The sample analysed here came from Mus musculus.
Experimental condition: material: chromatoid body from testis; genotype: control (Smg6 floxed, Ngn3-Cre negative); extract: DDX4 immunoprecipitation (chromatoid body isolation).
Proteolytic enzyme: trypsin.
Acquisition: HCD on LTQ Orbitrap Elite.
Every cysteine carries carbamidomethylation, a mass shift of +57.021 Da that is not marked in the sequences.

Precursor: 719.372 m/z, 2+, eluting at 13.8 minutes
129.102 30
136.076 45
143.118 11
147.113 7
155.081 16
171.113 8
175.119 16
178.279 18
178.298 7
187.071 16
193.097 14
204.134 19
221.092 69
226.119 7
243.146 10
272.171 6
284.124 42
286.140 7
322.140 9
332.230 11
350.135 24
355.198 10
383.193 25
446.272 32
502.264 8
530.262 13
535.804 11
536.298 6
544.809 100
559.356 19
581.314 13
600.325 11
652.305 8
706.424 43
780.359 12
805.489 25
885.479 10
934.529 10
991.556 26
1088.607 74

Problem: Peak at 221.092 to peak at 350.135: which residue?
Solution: They sit 129.043 apart, and that matches glutamate (E) (residue mass 129.043).

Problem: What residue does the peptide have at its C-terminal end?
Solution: Lysine, i.e. K.

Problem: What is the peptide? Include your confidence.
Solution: {"YGEPGEVFINKGK": 0.99}

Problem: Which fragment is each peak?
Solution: y1-H2O at 129.10, imm Y at 136.08, y1 at 147.11, int. PG at 155.08, int. GE at 187.07, a2 at 193.10, y2 at 204.13, b2 at 221.09, int. NK at 243.15, int. GEP at 284.12, int. GEV at 286.14, a3 at 322.14, y3 at 332.23, b3 at 350.14, int. PGEV at 383.19, y4 at 446.27, int. PGEVF at 530.26, y10-H2O++ at 535.80, y10-NH3++ at 536.30, y10++ at 544.81, y5 at 559.36, y11-H2O++ at 600.33, y6 at 706.42, y7 at 805.49, y8 at 934.53, y9 at 991.56, y10 at 1088.61

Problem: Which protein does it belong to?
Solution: Splicing factor, proline- and glutamine-rich (Sfpq, Q8VIJ6), residues 312 to 324.